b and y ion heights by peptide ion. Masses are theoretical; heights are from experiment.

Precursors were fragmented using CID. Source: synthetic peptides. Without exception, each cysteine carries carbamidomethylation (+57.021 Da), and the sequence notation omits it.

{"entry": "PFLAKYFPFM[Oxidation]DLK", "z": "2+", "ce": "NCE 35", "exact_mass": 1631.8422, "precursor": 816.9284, "mz_array": [245.13,260.20,358.21,375.22,429.25,434.24,457.23,522.26,556.30,557.34,629.82,638.33,669.33,687.33,694.87,720.41,743.88,766.38,768.40,867.48,913.45,964.53,1076.51,1111.60,1204.61,1258.63,1275.64,1373.66,1388.73,1486.74,1535.80], "intensity_array": [130,83,306,28,252,3,5,29,27,244,10,70,57,123,205,260,84,689,73,456,585,29,999,54,270,54,220,260,50,54,1], "ion": ["b2","y2","b3","y3","b4","b7(2+)","y7(2+)","y4","b9(2+)","b5","b10(2+)","y10(2+)","y5","b11(2+)","y11(2+)","b6","b12(2+)","y6","y12(2+)","b7","y7","b8","y8","b9","y9","b10","y10","b11","y11","b12","y12"]}

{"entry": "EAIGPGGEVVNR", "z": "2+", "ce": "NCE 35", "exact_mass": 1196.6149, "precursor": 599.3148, "mz_array": [175.12,201.09,289.16,314.17,337.19,371.19,388.23,414.22,442.73,468.25,487.30,499.27,525.27,534.79,582.29,616.34,673.36,711.33,730.38,810.40,827.44,884.46,909.47,997.54,1023.51,1068.58], "intensity_array": [10,63,116,68,2,72,166,508,987,7,171,999,25,22,56,84,153,29,71,45,548,606,38,26,16,1], "ion": ["y1","b2","y2","b3","y6(2+)","b4","y3","y8(2+)","y9(2+)","b5","y4","y10(2+)","b6","y11(2+)","b7","y5","y6","b8","y7","b9","y8","y9","b10","y10","b11","y11"]}

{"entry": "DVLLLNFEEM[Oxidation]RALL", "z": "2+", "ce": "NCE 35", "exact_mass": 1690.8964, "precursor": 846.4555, "mz_array": [245.19,316.22,328.19,439.23,441.27,472.32,554.35,619.36,626.32,668.40,682.87,688.85,724.37,739.41,748.40,780.91,815.47,877.44,944.51,1024.51,1073.55,1138.56,1220.59,1251.64,1364.72,1376.69,1447.72,1477.81,1560.81,1576.88], "intensity_array": [5,3,21,9,27,13,32,14,5,77,8,278,999,14,27,627,37,24,19,24,12,53,18,21,5,14,51,1,1,1], "ion": ["y2","y3","b3","y7(2+)","b4","y4","b5","y5","y10(2+)","b6","y11(2+)","b11(2+)","b12(2+)","y12(2+)","y6","b13(2+)","b7","y7","b8","y8","b9","y9","b10","y10","y11","b11","b12","y12","b13","y13"]}

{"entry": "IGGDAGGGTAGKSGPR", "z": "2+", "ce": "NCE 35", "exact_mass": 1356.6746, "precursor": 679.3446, "mz_array": [228.13,272.17,329.19,343.16,387.22,414.20,416.23,444.24,471.22,472.75,508.27,528.24,543.76,544.32,565.78,585.26,592.29,594.29,601.34,672.38,686.31,757.35,773.43,814.37,830.45,887.47,942.46,944.49,1015.53,1029.50,1086.52,1130.55,1183.57], "intensity_array": [4,19,49,30,9,41,155,41,17,211,168,48,7,37,999,15,4,3,175,99,5,22,88,8,150,179,23,444,67,33,15,42,5], "ion": ["b3","y2","y3","b4","y8(2+)","b5","y4","y10(2+)","b6","y11(2+)","y12(2+)","b7","b14(2+)","y5","y13(2+)","b8","b15(2+)","y14(2+)","y6","y7","b9","b10","y8","b11","y9","y10","b12","y11","y12","b13","b14","y13","b15"]}

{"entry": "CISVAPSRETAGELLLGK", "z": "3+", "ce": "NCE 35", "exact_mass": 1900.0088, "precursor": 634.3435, "mz_array": [204.13,272.20,274.12,317.22,336.72,361.15,365.23,430.30,436.23,451.27,460.22,531.26,543.39,586.79,593.84,615.30,628.31,672.43,685.89,715.34,721.40,729.45,736.36,770.94,792.91,800.49,814.45,849.45,871.45,877.96,901.54,1000.49,1030.58,1101.54,1172.57,1358.64], "intensity_array": [4,2,63,4,1,26,1,5,3,4,7,28,19,5,4,8,96,12,126,3,252,21,6,118,11,17,999,11,14,7,5,2,1,1,1,1], "ion": ["y2","y5(2+)","b2","y3","y6(2+)","b3","y7(2+)","y4","b8(2+)","y9(2+)","b4","b5","y5","b11(2+)","y11(2+)","b12(2+)","b6","y6","y13(2+)","b7","y14(2+)","y7","b14(2+)","y15(2+)","b15(2+)","y8","y16(2+)","b16(2+)","b8","b17(2+)","y9","b9","y10","b10","b11","b13"]}

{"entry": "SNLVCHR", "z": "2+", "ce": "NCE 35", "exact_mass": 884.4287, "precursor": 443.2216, "mz_array": [175.12,202.08,286.14,312.18,315.17,342.68,356.17,399.71,414.23,472.21,571.28,574.27,684.36,711.32,798.40], "intensity_array": [87,608,27,142,470,425,25,167,159,999,982,21,401,68,3], "ion": ["y1","b2","y4(2+)","y2","b3","y5(2+)","b6(2+)","y6(2+)","b4","y3","y4","b5","y5","b6","y6"]}

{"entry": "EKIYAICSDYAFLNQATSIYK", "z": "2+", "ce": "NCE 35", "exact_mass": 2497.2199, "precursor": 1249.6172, "mz_array": [371.23,423.26,510.29,534.29,605.33,611.34,622.29,628.34,682.38,718.41,731.34,767.38,787.88,810.44,810.90,844.90,878.44,890.91,908.93,924.48,944.45,947.46,965.48,982.97,994.97,1037.56,1038.49,1064.51,1080.50,1095.03,1121.05,1176.56,1184.63,1185.10,1255.67,1314.60,1418.73,1461.67,1533.76,1574.76,1620.79,1688.80,1780.82,1816.86,1887.89,1893.91,1964.94,1988.94], "intensity_array": [59,55,153,81,107,175,4,22,172,244,14,12,17,143,143,10,120,27,43,687,77,76,82,44,15,615,377,110,424,30,37,114,976,976,197,275,664,223,273,235,523,86,999,73,61,386,238,68], "ion": ["b3","y3","y4","b4","b5","y5","b10(2+)","y11(2+)","y6","b6","b12(2+)","y13(2+)","b13(2+)","y7","y14(2+)","b14(2+)","b7","y15(2+)","b15(2+)","y8","b16(2+)","y16(2+)","b8","y17(2+)","b17(2+)","y9","b18(2+)","y18(2+)","b9","b19(2+)","y19(2+)","b20(2+)","y10","y20(2+)","y11","b11","y12","b12","y13","b13","y14","b14","y15","b15","b16","y16","y17","b17"]}

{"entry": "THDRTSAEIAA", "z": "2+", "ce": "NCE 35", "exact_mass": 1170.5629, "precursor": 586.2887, "mz_array": [239.11,274.18,306.15,354.14,385.18,403.22,449.70,467.24,474.26,506.25,510.24,535.76,541.76,561.29,611.29,662.34,698.32,769.36,818.44,898.40,933.46,1011.49,1070.52,1082.52], "intensity_array": [15,8,1,6,9,3,213,3,3,839,8,14,999,4,4,3,6,22,7,93,30,50,1,1], "ion": ["b2","y3","b5(2+)","b3","b7(2+)","y4","b8(2+)","y9(2+)","y5","b9(2+)","b4","y10(2+)","b10(2+)","y6","b5","y7","b6","b7","y8","b8","y9","b9","y10","b10"]}